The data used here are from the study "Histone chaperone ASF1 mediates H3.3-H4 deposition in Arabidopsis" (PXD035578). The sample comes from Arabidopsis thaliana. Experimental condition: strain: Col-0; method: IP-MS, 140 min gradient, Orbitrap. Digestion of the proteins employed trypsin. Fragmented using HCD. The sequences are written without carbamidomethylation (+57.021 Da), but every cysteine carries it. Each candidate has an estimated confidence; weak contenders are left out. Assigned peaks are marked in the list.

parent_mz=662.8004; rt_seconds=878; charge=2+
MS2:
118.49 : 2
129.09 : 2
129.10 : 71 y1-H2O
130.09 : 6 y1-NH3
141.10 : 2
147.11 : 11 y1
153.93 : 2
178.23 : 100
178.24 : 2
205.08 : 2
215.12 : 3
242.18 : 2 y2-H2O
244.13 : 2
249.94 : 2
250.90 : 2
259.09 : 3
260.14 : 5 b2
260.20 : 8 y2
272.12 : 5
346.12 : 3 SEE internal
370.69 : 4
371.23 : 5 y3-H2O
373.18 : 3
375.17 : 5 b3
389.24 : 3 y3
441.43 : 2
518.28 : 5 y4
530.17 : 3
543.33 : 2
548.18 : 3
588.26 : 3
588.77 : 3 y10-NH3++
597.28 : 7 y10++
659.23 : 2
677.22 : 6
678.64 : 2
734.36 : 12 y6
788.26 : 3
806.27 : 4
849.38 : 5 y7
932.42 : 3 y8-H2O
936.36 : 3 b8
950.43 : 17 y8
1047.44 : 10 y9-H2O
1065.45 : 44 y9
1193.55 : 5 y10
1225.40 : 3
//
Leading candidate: MKDTDSEEELK (confidence 0.99)
Molecular formula: C53H89N13O24S; Calculated monoisotopic mass: 1323.5864 Da; Explained intensity: 58%; Bond coverage: 9 of 10; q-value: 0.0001